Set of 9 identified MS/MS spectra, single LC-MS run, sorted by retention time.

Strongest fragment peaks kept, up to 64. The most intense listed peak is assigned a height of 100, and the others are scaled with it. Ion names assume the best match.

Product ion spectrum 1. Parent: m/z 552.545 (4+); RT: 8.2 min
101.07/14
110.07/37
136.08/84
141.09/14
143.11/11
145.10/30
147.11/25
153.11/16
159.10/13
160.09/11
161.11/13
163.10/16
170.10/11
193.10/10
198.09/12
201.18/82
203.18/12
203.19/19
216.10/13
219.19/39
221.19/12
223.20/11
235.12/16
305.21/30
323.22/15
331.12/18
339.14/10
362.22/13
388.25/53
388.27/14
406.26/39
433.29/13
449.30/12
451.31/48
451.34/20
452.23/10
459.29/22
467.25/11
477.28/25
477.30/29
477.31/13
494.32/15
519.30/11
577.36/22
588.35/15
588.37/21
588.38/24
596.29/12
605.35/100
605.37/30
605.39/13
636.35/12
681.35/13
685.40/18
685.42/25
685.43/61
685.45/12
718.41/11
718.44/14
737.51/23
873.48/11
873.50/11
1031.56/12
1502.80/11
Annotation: imm. Q at 101.07; imm. H at 110.07; int SAG-H2O at 198.09; int SAG at 216.10; int SQD at 331.12; b1 at 406.26; a2 at 449.30; y1 at 451.31; b2-H2O at 459.29; b2 at 477.30; a3 at 577.36; y2 at 588.38; b3 at 605.35; y10²⁺ at 681.35; y3 at 685.43; b4 at 718.44; y5 at 873.50; y7 at 1031.56
Sequences that fit:
- (itraq8)-TAQIQSQDSAGMPHK(itraq8): 99%
Molecular formula: C79[13C]14H155N27[15N]2O30S

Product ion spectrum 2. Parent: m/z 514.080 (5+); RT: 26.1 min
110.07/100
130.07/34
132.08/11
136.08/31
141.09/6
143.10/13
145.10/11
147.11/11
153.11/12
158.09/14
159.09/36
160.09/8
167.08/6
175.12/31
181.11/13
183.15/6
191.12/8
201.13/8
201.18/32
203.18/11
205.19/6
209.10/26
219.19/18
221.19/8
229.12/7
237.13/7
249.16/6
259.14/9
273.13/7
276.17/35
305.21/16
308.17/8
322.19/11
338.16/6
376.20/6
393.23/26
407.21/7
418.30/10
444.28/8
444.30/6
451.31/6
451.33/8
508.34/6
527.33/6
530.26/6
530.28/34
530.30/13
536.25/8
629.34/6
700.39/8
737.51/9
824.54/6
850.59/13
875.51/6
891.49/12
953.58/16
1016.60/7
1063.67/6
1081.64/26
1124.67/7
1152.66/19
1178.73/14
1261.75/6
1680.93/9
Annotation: imm. H at 110.07; imm. Y at 136.08; y1-NH3 at 158.09; imm. W at 159.09; imm. W M+1 at 160.09; y1 at 175.12; int AH at 209.10; int LD at 229.12; int VH at 237.13; cleaved tag at 305.21; int AVH at 308.17; y2 at 322.19; y3-NH3 at 376.20; y3 at 393.23; y4 at 530.28; y5 at 629.34; y6 at 700.39; b1 at 737.51; b2 at 824.54; b3 at 953.58; b4 at 1081.64; b5 at 1152.66; b9 at 1680.93
Sequences that fit:
- (itraq8)-K(itraq8)SEQAHYLDWAVHAFR: 99%
Molecular formula: C104[13C]14H176N32[15N]2O30

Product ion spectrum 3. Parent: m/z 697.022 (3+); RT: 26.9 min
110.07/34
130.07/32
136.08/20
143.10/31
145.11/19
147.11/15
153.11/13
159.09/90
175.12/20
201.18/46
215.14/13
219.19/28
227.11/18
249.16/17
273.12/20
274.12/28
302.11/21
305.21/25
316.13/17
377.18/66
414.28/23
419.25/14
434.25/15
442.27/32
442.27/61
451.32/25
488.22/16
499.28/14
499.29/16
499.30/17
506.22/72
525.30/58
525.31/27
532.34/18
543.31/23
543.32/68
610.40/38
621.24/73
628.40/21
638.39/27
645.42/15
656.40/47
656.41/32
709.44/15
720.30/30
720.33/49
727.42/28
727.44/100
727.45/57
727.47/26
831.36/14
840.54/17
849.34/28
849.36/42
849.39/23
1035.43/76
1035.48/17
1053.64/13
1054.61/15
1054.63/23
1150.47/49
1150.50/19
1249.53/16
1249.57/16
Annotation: imm. H at 110.07; imm. W at 159.09; int TL at 215.14; y2-NH3 at 273.12; int DW at 302.11; cleaved tag at 305.21; int WE at 316.13; y3 at 377.18; a1 at 414.28; b1 at 442.27; y4 at 506.22; b2-H2O at 525.31; b2 at 543.32; y5 at 621.24; a3 at 628.40; b3-H2O at 638.39; b3 at 656.40; b4-H2O at 709.44; y6 at 720.33; b4 at 727.44; y7-H2O at 831.36; y7 at 849.36; y8 at 1035.43; b7 at 1054.61; y9 at 1150.47; y10 at 1249.53
Sequences that fit:
- (itraq8)-HTLAIVDWEVDESRD: 99%
Molecular formula: C84[13C]7H141N24[15N]O31

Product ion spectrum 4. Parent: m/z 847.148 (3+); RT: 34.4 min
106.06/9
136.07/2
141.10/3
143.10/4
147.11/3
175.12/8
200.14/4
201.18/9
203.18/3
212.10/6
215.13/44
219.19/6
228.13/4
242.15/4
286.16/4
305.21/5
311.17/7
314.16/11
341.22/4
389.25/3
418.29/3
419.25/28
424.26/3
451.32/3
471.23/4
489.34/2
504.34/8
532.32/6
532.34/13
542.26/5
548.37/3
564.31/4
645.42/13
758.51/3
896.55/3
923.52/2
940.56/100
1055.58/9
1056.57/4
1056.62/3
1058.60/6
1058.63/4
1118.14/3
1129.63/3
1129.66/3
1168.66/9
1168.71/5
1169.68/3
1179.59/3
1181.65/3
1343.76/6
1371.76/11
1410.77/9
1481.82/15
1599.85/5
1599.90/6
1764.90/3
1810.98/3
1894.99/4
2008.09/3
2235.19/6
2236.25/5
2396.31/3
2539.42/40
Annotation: cleaved tag at 305.21; b1 at 419.25; y1 at 451.32; y2 at 548.37; y3 at 645.42; y4 at 758.51; y7 at 1129.66; y8-H2O at 1168.66; b11 at 1410.77; b14-NH3 at 1764.90; b15 at 1894.99; p at 2539.42
Sequences that fit:
- (itraq8)-NHASLALWVGGNEQIPPK(itraq8): 85%
- (itraq8)-NHASLLAWVGGNEQIPPK(itraq8): 5%
Molecular formula: C101[13C]14H183N31[15N]2O31

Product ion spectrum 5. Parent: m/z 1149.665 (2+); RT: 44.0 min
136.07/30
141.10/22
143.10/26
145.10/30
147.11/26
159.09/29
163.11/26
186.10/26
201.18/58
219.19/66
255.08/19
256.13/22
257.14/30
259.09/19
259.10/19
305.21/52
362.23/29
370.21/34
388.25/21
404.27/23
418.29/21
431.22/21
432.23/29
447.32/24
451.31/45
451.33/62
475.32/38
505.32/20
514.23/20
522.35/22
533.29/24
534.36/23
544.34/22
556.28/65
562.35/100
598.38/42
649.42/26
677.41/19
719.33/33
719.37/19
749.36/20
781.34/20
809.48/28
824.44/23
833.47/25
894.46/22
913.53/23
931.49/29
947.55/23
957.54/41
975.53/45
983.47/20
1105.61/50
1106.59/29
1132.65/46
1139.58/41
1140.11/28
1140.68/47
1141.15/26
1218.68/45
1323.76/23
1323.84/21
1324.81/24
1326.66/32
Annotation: cleaved tag at 305.21; b1 at 362.23; a2 at 447.32; y1 at 451.31; b2 at 475.32; a3 at 534.36; b3-H2O at 544.34; b3 at 562.35; y2 at 598.38; y5 at 913.53; b7-H2O at 957.54; b7 at 975.53; p-NH3²⁺ at 1141.15; y9 at 1323.76
Sequences that fit:
- (itraq8)-GLSPNTTPSLLESVFK(itraq8): 90%
Molecular formula: C90[13C]14H172N24[15N]2O31

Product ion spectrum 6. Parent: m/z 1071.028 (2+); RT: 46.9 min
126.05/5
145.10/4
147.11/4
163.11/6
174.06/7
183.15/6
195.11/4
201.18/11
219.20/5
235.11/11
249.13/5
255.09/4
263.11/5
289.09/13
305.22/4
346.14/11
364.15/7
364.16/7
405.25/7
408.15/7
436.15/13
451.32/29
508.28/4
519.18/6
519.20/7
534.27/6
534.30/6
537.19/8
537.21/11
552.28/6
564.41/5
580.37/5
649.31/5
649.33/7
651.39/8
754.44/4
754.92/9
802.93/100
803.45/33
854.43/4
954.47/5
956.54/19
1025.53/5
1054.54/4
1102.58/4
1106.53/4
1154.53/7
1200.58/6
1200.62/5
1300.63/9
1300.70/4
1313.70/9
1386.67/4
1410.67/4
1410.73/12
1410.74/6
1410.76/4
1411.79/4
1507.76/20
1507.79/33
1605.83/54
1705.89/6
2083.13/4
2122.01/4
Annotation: b1 at 174.06; b2 at 289.09; cleaved tag at 305.22; int PPPI at 405.25; a3 at 408.15; b3 at 436.15; y1 at 451.32; b4-H2O at 519.18; int PPPIE at 534.30; b4 at 537.21; y2 at 580.37; y3 at 651.39; y12²⁺ at 802.93; y6 at 956.54; y7-NH3 at 1054.54; y8 at 1200.62; y9 at 1313.70; y10 at 1410.74; y11 at 1507.79; y13 at 1705.89
Sequences that fit:
- (ac)-MDFTPPPIEDGFTAEK(itraq8): 99%
Molecular formula: C90[13C]7H145N20[15N]O31S

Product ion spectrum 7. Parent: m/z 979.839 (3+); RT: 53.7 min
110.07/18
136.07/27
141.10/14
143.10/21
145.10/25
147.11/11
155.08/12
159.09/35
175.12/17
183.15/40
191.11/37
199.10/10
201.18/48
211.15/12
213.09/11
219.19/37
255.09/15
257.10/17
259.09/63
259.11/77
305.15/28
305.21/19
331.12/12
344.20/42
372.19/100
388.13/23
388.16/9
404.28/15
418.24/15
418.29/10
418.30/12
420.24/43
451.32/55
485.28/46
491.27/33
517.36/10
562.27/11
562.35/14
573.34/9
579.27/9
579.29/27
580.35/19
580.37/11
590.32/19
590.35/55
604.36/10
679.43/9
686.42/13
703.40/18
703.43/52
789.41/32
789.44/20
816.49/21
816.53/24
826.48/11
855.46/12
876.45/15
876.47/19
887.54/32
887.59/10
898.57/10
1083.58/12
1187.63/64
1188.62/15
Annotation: imm. Y at 136.07; imm. W at 159.09; y1 at 175.12; cleaved tag at 305.21; int SQD at 331.12; b1 at 420.24; b2 at 491.27; a3 at 562.35; y5 at 579.29; b3 at 590.35; b4 at 703.43; b5 at 816.53; y8 at 876.45; b6 at 887.54; y11 at 1187.63
Sequences that fit:
- (itraq8)-DAVLLASQDMSEWPTLSPLPSYGR: 90%
Molecular formula: C124[13C]7H205N32[15N]O41S

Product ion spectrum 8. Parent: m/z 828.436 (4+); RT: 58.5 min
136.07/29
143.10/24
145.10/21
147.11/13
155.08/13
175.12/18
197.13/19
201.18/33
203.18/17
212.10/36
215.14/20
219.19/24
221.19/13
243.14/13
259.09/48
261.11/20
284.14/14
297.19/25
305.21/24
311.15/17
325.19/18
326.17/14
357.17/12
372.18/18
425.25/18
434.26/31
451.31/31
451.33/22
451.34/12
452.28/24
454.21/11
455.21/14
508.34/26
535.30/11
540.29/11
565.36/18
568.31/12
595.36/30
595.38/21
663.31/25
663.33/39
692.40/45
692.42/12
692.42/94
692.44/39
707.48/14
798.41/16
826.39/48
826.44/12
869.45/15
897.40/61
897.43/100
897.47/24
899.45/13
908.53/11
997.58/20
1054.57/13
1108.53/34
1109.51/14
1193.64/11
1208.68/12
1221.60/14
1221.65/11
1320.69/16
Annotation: imm. Y at 136.07; int PGG at 212.10; b1 at 434.26; y1 at 451.31; y2 at 508.34; y3 at 595.36; b4 at 663.33; y4 at 692.42; b5 at 826.39; b6 at 897.43; b9 at 1108.53; b10 at 1221.60; b11 at 1320.69
Sequences that fit:
- (itraq8)-EGGDYAPGGLVIEEITEEIENVPSGK(itraq8): 90%
Molecular formula: C131[13C]14H232N34[15N]2O51

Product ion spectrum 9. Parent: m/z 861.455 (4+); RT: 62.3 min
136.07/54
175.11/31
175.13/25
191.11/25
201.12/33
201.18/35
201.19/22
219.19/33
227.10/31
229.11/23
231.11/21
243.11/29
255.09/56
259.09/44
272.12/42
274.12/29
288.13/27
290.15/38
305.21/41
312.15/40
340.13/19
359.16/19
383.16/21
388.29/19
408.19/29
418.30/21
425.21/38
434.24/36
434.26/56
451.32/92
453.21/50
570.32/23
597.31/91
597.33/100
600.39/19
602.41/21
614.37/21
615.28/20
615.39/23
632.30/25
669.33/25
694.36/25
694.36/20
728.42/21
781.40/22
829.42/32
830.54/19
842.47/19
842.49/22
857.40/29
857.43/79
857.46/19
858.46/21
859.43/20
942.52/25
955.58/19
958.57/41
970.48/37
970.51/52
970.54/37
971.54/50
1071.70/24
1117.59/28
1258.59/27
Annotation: int VGD at 272.12; cleaved tag at 305.21; int SVGD at 359.16; b1 at 434.26; y1 at 451.32; b2 at 597.31; y2 at 614.37; b3 at 694.36; y3 at 728.42; y4 at 842.47; b4 at 857.43; a5 at 942.52; b5 at 970.51; b6 at 1117.59
Sequences that fit:
- (itraq8)-EYPYLFASVGDLTVGDVEDLLNNYK(itraq8): 90%
Molecular formula: C144[13C]14H240N34[15N]2O49

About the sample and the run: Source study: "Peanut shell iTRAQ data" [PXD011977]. The sample under study is from Arachis hypogaea. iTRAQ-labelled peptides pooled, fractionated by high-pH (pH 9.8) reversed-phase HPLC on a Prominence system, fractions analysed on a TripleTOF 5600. Conditions of this sample: run type: fraction series; material: shell; extract: high-pH reversed-phase peptide fraction; itraq channels: mixed treatment conditions. Cleavage enzyme: trypsin. MS/MS acquired on TripleTOF 5600.